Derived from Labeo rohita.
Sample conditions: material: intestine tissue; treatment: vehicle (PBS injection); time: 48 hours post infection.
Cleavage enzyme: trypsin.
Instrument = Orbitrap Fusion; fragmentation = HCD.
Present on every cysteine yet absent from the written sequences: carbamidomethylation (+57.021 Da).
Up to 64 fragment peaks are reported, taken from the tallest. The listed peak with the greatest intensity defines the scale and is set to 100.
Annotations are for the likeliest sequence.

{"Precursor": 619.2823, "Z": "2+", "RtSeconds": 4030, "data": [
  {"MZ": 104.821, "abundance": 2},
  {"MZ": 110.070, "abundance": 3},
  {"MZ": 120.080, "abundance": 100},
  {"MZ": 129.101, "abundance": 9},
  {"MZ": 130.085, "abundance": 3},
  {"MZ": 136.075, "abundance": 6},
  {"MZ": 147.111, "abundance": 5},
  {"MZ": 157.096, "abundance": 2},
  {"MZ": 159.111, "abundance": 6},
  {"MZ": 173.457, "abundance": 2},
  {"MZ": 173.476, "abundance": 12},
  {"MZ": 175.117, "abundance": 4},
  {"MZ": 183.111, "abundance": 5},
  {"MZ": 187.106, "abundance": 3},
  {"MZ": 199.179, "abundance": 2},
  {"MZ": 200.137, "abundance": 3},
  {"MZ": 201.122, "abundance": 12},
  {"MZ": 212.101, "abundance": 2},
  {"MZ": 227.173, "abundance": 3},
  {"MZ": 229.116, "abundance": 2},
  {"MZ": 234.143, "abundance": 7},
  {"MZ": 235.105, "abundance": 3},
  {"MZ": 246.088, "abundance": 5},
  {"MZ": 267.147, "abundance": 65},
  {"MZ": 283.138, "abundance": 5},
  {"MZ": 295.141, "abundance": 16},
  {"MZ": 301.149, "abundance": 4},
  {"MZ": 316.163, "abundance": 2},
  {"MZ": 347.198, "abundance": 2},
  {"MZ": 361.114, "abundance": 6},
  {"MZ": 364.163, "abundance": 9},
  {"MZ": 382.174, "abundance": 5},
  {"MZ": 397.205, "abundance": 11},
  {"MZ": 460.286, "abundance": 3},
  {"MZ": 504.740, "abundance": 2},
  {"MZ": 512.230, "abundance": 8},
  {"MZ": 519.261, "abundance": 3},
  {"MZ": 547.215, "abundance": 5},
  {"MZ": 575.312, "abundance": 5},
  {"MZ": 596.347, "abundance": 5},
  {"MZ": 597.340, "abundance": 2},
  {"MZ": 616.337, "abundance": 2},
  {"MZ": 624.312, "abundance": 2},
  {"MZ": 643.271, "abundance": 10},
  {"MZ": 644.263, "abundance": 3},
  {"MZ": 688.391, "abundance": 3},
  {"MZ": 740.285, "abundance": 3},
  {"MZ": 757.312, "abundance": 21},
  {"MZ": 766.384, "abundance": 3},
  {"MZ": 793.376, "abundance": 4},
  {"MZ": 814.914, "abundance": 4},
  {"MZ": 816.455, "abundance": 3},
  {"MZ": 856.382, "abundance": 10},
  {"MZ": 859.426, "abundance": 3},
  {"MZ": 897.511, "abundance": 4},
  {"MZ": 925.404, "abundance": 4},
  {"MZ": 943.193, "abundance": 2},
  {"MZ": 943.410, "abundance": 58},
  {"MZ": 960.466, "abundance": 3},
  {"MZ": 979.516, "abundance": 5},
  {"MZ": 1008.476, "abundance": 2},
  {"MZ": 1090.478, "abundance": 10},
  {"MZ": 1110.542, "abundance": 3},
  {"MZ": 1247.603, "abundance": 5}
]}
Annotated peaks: 120.08 immonium F; 267.15 a2; 943.41 y8; 757.31 y6; 295.14 b2; 397.21 y3; 856.38 y7; 643.27 y5; 1090.48 y9; 129.10 y1-H2O; 364.16 b3-H2O; 512.23 y4; 234.14 y2; 136.08 immonium Y; 361.11 int(NMD); 159.11 int(SV-CO); 382.17 b3; 283.14 int(SVN-H2O); 246.09 int(NM); 147.11 y1; 925.40 y8-H2O; 301.15 int(SVN); 235.11 int(FS); 187.11 int(SV); 130.09 y1-NH3; 740.29 y6-NH3
Shortlist: {"FFSVNMDYSK": "almost certain, 99%"}
Error: +1.2 ppm | Share of listed intensity explained: 75% | Bonds covered: 9 of 9 | Species: Labeo rohita | Residues whose order the peaks leave open: none